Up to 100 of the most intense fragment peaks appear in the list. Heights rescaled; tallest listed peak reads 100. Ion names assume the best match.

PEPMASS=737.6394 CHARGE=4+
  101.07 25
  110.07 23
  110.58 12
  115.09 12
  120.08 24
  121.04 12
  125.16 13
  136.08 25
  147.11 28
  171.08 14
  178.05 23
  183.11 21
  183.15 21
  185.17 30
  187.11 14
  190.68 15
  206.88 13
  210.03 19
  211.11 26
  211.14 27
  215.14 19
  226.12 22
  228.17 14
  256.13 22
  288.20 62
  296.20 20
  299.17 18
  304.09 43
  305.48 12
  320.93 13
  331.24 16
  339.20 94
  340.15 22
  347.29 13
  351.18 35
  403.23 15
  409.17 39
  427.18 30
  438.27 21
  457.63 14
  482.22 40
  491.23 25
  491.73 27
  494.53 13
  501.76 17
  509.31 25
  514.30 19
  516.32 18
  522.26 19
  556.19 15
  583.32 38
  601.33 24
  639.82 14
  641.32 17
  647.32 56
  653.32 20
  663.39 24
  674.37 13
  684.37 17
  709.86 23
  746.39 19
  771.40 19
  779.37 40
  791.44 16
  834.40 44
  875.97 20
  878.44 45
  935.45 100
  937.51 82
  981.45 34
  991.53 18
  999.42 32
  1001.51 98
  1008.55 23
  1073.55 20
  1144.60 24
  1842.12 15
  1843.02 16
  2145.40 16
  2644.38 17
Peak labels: y(2) +LR at 288.20 | y(3) +D at 403.23 | y(5) +PM[Oxidation] at 647.32 | y(6) +V at 746.39 | y(9) +PSA at 1001.51 | b(3) +VNH at 351.18 | b(4) +M at 482.22 | b(9) at 981.45 | b(9) 2+ at 491.23 | b(18) 2+ at 937.51 | y(5)-CH4SO at 583.32 | y(10)-CH4SO at 1008.55 | b(13)-H2O 2+ at 653.32 | b(14)-H2O 2+ at 709.86 | internal APS at 256.13 | internal QVA at 299.17 | internal PLQ at 339.20 | internal PLQV at 438.27 | internal PLQVA at 509.31 | imm Q at 101.07 | imm H at 110.07 | b(9) 2+ iso1 at 491.73
Interpretation: VNHMPSTVDVATALPLQVAPSAVPM[Oxidation]DLR as its M+2 isotope
ID confidence: 0.85
Elemental formula: C128H213N35O40S2; Calculated mass: 2944.5150 Da; Intensity explained: 39%; Bonds covered: 9 of 27; Protein match: Histone deacetylase 4 (HDAC4, P56524); Protein positions: 25-52; Organism: Homo sapiens; Measured neutral mass: 2946.528 Da (M+2 peak); Stretches of unproven order: V1-H3, P5-D9, V10-V18, P20-A22, P24-M25, L27-R28

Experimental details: The sample was taken from Homo sapiens. Sample conditions: strain: SK-LMS-1; material: cell lysate; genotype: HDAC4-GFP expression; treatment: HDAC4-GFP pull-down (GFP-Trap beads); extract: immunoprecipitate, in-gel trypsin digest; method: nano LC-MS/MS, Top20 data-dependent acquisition. Digestion protease: trypsin. Fragmentation type: HCD.